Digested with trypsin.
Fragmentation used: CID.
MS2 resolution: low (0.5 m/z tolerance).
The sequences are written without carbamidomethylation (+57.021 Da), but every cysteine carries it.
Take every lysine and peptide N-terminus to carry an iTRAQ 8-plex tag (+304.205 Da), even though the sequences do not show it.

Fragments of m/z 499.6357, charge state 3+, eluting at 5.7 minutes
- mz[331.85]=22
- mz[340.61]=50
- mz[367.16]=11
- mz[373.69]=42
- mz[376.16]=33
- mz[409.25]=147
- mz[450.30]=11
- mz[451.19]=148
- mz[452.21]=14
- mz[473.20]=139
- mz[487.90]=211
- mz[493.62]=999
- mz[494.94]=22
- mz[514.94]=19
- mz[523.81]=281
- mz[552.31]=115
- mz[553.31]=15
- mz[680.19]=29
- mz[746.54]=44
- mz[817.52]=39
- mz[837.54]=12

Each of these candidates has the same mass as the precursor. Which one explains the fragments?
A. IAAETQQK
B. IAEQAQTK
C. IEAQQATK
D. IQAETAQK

Candidate B, IAEQAQTK. Count the b and y ions that match: 1 for A, 7 for B, 4 for C and 3 for D.

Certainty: high, 99%
Fragment matches: 340.61: y3^2 | 373.69: b4^2 | 376.16: y4^2 | 409.25: b5^2 | 451.19: y1 | 452.21: y1 iso1 | 473.20: b6^2 | 493.62: p-H2O^3 | 523.81: b7^2 | 552.31: y2 | 553.31: y2 iso1 | 680.19: y3 | 746.54: b4 | 817.52: b5